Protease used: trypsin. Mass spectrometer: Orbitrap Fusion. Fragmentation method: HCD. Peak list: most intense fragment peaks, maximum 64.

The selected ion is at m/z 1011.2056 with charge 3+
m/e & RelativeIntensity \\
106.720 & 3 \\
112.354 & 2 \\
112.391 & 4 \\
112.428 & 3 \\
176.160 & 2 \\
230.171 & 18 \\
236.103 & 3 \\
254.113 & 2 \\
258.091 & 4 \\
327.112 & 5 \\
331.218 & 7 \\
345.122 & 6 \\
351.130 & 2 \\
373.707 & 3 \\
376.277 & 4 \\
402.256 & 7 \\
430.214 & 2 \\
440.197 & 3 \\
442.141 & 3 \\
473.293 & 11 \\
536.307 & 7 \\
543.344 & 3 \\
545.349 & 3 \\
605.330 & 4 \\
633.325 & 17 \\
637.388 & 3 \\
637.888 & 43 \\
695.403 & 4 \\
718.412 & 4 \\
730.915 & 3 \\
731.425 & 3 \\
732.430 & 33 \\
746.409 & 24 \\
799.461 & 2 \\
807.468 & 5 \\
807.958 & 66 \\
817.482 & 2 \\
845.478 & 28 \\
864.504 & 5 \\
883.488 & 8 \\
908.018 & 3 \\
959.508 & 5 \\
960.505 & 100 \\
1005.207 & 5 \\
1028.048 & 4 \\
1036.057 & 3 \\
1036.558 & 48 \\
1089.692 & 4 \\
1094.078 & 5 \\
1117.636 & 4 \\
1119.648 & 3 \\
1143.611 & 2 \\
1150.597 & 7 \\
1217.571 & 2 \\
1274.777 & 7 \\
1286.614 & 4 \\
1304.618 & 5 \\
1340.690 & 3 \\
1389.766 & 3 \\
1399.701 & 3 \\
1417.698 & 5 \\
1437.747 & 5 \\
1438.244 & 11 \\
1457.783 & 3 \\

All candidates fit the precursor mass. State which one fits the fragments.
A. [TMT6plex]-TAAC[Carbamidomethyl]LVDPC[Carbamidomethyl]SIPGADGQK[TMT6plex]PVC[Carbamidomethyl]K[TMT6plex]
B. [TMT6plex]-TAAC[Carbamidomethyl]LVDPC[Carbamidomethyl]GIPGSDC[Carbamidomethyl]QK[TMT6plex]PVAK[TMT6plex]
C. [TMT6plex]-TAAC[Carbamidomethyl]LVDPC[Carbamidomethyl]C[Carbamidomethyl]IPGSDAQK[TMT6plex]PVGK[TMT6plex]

Candidate A, [TMT6plex]-TAAC[Carbamidomethyl]LVDPC[Carbamidomethyl]SIPGADGQK[TMT6plex]PVC[Carbamidomethyl]K[TMT6plex].

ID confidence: 99%
Assigned peaks: 960.505: b7; 807.958: y11++; 1036.558: y15++; 637.888: y7++; 732.430: y4; 845.478: b6; 746.409: b5; 230.171: cleaved tag; 633.325: b4; 473.293: b3; 1274.777: y7; 402.256: b2; 536.307: y2; 1150.597: b18++; 331.218: b1; 345.122: internal-PC[Carbamidomethyl]S; 1005.207: prec-H2O+++; 1304.618: b10; 327.112: internal-PC[Carbamidomethyl]S-H2O; 1094.078: y16++; 1417.698: b11; 864.504: y12++; 1089.692: y5; 718.412: a5; 695.403: y8++; 376.277: y1; 1286.614: b10-H2O; 1028.048: y15-NH3++; 258.091: internal-PC[Carbamidomethyl]; 605.330: a4; 908.018: y13++; 545.349: y5++; 1399.701: b11-H2O; 730.915: y9++; 543.344: internal-GQK[TMT6plex]; 817.482: a6; 1143.611: y17++